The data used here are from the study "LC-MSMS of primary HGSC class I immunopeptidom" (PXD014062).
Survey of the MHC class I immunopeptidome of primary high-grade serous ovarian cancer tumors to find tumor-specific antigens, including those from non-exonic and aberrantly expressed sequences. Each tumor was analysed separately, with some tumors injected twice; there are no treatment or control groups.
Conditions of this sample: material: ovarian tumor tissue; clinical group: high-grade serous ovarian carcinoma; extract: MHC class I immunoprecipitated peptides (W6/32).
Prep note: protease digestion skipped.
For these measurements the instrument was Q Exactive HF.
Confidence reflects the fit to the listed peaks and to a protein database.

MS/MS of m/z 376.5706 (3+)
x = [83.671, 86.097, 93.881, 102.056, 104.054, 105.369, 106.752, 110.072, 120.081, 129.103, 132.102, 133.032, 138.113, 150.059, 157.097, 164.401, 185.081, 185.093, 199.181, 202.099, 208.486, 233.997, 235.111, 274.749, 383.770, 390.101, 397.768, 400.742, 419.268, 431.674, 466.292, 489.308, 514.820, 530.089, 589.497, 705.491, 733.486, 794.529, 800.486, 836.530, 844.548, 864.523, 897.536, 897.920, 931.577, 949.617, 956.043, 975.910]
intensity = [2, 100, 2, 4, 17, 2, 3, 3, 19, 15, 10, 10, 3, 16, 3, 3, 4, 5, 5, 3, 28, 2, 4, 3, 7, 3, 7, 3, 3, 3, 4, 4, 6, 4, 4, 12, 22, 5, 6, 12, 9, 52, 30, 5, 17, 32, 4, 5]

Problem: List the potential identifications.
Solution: VPSKLRLVCL - 99%

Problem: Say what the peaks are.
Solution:
86.10 imm. L/I
132.10 y(1)
235.11 y(2)
397.77 b(7) 2+
466.29 y(8) 2+
514.82 y(9) 2+
794.53 b(7)
844.55 y(7)
931.58 y(8)

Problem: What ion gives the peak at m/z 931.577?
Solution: m/z 931.577 is labelled y(8), which refers to the last 8 residues (SKLRLVCL), charge 1+.

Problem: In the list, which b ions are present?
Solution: b7.